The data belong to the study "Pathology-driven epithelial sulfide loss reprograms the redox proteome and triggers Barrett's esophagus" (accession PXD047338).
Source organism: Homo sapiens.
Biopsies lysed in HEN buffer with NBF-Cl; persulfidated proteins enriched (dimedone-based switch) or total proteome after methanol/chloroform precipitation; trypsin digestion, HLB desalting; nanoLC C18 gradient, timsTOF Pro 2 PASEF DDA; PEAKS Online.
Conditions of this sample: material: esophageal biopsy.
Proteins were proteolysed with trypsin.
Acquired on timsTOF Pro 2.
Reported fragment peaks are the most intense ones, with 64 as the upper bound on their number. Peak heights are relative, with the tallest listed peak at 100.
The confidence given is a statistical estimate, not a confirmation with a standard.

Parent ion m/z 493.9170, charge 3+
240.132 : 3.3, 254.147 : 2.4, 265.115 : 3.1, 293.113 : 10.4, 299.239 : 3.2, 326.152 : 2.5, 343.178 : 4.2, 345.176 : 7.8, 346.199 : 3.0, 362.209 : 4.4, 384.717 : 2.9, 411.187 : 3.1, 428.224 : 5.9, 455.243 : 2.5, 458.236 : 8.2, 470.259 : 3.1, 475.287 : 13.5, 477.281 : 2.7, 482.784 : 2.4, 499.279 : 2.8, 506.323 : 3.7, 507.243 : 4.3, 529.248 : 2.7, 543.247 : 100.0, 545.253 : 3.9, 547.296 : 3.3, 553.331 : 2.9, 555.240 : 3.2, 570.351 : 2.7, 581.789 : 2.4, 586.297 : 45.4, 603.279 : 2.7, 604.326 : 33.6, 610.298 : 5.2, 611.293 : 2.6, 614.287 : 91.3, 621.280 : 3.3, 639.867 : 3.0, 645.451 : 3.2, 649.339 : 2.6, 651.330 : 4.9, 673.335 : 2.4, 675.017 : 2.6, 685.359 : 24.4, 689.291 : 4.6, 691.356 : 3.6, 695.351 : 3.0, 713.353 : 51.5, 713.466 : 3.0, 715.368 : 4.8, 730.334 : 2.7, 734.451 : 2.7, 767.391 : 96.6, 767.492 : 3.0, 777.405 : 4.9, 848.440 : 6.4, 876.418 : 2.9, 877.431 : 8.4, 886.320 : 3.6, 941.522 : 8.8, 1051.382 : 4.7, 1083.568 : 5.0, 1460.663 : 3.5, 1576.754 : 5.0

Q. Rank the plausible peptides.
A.
1. RAAEDAVYELQSK (99%)

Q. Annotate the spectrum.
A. 265.12 [internal-YE-CO], 293.11 [internal-YE], 345.18 [y(3)-NH3], 428.22 [b(4)], 475.29 [y(4)], 543.25 [b(5)], 604.33 [y(5)], 614.29 [b(6)], 685.36 [a(7)], 695.35 [b(7)-H2O], 713.35 [b(7)], 767.39 [y(6)], 848.44 [y(7)-H2O], 876.42 [b(8)]

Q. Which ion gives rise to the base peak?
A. The signal at m/z 543.247 is annotated b(5): the first 5 residues (RAAED), charge 1+.

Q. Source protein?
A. Envoplakin (EVPL, Q92817), residues 1345 to 1357.

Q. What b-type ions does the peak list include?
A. b4, b5, b6, b7 and b8.